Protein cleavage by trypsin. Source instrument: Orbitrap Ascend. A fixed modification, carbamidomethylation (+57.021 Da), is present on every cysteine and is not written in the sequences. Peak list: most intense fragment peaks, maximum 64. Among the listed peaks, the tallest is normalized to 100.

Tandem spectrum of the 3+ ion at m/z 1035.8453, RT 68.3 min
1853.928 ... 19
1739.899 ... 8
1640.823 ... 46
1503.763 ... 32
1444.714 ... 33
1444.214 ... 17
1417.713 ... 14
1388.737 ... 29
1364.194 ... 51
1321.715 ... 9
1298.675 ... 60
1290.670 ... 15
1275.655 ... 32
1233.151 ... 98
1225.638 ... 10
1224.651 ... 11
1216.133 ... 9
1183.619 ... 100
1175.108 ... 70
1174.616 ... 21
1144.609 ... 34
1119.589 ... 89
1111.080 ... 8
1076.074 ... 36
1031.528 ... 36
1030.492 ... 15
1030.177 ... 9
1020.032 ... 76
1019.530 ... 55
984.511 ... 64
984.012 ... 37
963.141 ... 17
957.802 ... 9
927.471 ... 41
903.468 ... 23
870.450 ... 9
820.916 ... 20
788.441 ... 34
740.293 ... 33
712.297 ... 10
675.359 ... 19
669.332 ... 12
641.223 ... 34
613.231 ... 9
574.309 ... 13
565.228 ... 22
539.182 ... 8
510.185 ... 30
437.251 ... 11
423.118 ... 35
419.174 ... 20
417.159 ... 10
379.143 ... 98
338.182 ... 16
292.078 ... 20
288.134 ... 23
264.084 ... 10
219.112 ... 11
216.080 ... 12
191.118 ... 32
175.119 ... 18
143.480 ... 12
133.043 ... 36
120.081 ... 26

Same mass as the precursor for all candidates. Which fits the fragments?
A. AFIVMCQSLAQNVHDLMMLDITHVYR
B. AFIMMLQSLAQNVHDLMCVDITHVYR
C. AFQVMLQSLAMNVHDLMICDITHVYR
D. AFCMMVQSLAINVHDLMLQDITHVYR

D fits best. Tally of matched b and y ions: 9 for A, 9 for B, 9 for C and 32 for D.

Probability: 99%
Peak identities: 120.081 = Imm-F | 133.043 = Imm-C(cam) | 175.119 = y1 | 191.118 = a2 | 219.112 = b2 | 264.084 = internal CM-CO | 292.078 = internal CM | 338.182 = y2 | 379.143 = b3 | 423.118 = internal CMM | 437.251 = y3 | 510.185 = b4 | 574.309 = y4 | 613.231 = a5 | 641.223 = b5 | 675.359 = y5 | 712.297 = a6 | 740.293 = b6 | 788.441 = y6 | 820.916 = y13++ | 870.450 = y14++ | 903.468 = y7 | 927.471 = y15++ | 963.141 = y24+++ | 984.012 = y16++ | 984.511 = y16++ M+1 | 1019.530 = y17++ | 1020.032 = y17++ M+1 | 1030.177 = prec-NH3+++ | 1031.528 = y8 | 1076.074 = y18++ | 1111.080 = y19-NH3++ | 1119.589 = y19++ | 1144.609 = y9 | 1174.616 = y20-H2O++ | 1175.108 = y20-NH3++ | 1183.619 = y20++ | 1233.151 = y21++ | 1275.655 = y10 | 1298.675 = y22++ | 1364.194 = y23++ | 1388.737 = y11 | 1444.214 = y24++ | 1444.714 = y24++ M+1 | 1503.763 = y12 | 1640.823 = y13 | 1739.899 = y14 | 1853.928 = y15